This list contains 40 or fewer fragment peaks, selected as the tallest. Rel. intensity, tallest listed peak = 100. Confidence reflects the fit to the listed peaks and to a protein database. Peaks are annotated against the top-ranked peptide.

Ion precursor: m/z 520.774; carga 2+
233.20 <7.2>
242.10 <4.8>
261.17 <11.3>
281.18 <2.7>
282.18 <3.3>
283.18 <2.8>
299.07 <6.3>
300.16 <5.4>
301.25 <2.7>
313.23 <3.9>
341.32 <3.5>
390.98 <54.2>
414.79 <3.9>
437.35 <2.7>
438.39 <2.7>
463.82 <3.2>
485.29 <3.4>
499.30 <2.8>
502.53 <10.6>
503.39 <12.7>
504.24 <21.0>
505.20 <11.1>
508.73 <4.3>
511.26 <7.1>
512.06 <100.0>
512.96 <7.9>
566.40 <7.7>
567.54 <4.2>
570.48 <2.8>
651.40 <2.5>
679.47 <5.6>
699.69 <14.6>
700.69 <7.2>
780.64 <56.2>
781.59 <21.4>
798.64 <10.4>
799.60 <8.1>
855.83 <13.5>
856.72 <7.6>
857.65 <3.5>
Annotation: 437.35: y3 +FDR, 566.40: y4 +E, 679.47: y5 +L, 780.64: y6 +T, 390.98: y6++, 261.17: b2 +LF, 233.20: a2, 512.06: p-H2O++, 781.59: y6 M+1
Interpretation: LFTLEFDR - probable, 95%
Matched intensity: 57%
Bond coverage: 4 of 7
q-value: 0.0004
Order taken from the database: L1-F2, F6-R8

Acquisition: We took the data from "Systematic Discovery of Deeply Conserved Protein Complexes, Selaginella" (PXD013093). Sampled organism(s): Selaginella moellendorffii. Native extract in Tris/NaCl/NP40 buffer; SEC or triple-column ion exchange (PolyWax, PolyWax, PolyCAT) HPLC fractionation; SP3 or ultrafiltration buffer exchange, reduction/alkylation, trypsin digest, C18 desalting; 75 min data-dependent LC-MS/MS on Orbitrap Fusion/Lumos. Sample details: run type: fraction series; material: green tissue; extract: native protein extract, size exclusion chromatography; fraction: SEC fraction 05. Digestion enzyme: trypsin. Spectra were acquired on Orbitrap Fusion Lumos. Fragment m/z values are accurate only to about 0.5.